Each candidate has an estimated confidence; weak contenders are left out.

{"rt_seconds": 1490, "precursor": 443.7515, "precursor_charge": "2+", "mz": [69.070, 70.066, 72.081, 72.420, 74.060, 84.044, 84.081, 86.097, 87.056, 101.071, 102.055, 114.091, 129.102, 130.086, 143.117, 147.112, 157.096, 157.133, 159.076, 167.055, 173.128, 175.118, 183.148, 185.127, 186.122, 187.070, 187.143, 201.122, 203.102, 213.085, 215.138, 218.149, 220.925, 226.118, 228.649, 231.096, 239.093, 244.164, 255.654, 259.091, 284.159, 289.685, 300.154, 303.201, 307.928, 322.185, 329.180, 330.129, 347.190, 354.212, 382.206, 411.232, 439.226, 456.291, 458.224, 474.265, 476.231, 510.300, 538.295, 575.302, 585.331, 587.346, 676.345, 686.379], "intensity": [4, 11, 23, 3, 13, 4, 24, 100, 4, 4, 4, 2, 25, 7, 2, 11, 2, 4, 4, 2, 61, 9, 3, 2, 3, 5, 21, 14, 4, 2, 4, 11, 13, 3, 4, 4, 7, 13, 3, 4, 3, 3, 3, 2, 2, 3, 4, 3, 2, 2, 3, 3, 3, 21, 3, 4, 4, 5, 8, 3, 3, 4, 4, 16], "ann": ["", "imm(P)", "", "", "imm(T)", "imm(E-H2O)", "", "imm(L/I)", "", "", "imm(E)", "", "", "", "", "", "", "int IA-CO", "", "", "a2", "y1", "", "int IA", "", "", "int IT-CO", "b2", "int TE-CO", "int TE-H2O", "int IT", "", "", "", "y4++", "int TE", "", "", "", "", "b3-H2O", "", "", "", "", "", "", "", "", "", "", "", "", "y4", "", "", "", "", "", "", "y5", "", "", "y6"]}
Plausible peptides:
1) SITEPIAR, highly likely, 95%
Formula: C38H67N11O13
Theoretical neutral mass: 885.4920 Da
Error: -4.0 ppm
Matched intensity: 55%
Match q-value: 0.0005
Protein match: histidine kinase (NITMOv2_4036, A0A0K2GHJ7)
Neutral mass: 885.488 Da

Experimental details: Sample organism: Nitrospira moscoviensis. Digestion protease: trypsin. The spectra were recorded on Q Exactive.